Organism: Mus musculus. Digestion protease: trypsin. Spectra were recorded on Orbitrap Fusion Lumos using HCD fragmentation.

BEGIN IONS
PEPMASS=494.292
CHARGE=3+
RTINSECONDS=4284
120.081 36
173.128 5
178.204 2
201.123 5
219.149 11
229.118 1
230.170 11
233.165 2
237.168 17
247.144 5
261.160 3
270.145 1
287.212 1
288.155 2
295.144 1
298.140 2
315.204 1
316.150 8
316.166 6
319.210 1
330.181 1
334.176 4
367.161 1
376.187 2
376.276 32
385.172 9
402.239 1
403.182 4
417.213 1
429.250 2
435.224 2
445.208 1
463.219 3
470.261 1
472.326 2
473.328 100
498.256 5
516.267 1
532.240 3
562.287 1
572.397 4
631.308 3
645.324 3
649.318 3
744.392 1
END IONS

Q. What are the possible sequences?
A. FVSISDLFVPK[TMT6plex], probability 99%

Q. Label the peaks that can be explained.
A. imm. F (120.081), internal-SI-CO (173.128), internal-SI (201.123), a2 (219.149), internal-DL (229.118), cleaved tag (230.170), internal-LF-CO (233.165), y2++ (237.168), b2 (247.144), internal-LF (261.160), internal-SIS-H2O (270.145), internal-SIS (288.155), internal-ISD-H2O (298.140), internal-ISD (316.150), b3-H2O (316.166), b3 (334.176), internal-DLF (376.187), y1 (376.276), internal-SISD (403.182), b4-H2O (429.250), internal-SDLF (463.219), y2 (473.328), y3 (572.397), b6-H2O (631.308), b6 (649.318), b7-H2O (744.392)

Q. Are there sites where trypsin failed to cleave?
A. Zero.